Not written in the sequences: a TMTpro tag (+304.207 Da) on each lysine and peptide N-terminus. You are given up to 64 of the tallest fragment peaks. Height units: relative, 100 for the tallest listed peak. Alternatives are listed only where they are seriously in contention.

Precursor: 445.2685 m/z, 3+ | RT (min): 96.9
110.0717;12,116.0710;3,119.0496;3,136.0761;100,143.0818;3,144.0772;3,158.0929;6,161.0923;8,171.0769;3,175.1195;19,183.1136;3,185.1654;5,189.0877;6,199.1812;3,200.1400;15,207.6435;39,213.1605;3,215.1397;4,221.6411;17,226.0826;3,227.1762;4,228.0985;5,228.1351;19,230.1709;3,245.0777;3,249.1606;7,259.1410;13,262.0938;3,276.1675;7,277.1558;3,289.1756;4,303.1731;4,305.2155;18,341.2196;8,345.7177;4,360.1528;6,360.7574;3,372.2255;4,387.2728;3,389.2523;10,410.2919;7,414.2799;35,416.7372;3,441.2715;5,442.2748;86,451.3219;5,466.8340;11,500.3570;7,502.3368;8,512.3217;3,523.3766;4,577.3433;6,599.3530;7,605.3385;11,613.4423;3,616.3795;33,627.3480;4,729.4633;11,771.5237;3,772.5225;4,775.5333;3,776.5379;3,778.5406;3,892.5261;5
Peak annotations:
ion	m/z
imm. Y	136.08
b1	442.27
a1	414.28
y5	616.38
internal IN	228.14
y1	175.12
intact tag	305.22
b1^2	221.64
internal IN-28	200.14
y2-17	259.14
imm. H	110.07
y6	729.46
b2	605.34
y3	389.25
y4	502.34
internal INL	341.22
y5-17	599.35
internal YI-28	249.16
y2	276.17
a2	577.34
y1-17	158.09
y7	892.53
internal IT	215.14
b2^2	303.17
internal LI	227.18
y3-17	372.23
internal LI-28	199.18
b4^2	416.74
internal YI	277.16
ID: HYINLITR
Match confidence: very high
Molecular formula: C55[13C]7H101N15[15N]2O15; Precursor error: -0.1 ppm; Explained intensity: 73%; Bond coverage: 7 of 7; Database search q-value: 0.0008; From protein: Pro-neuropeptide Y (Npy, P57774); Protein positions: 54-61; Species: Mus musculus; Residues the ladder does not order: none

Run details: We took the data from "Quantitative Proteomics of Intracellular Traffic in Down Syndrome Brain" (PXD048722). This sample is of Mus musculus origin. Cortex synaptic (Triton-insoluble) fraction; urea/thiourea extraction, barocycler trypsin digestion, TMTpro 16plex labelling, high-pH reversed-phase fractionation with concatenation; nanoLC C18 on Orbitrap Eclipse with FAIMS (CV -45/-60/-75), HCD MS2. Cleavage enzyme: trypsin.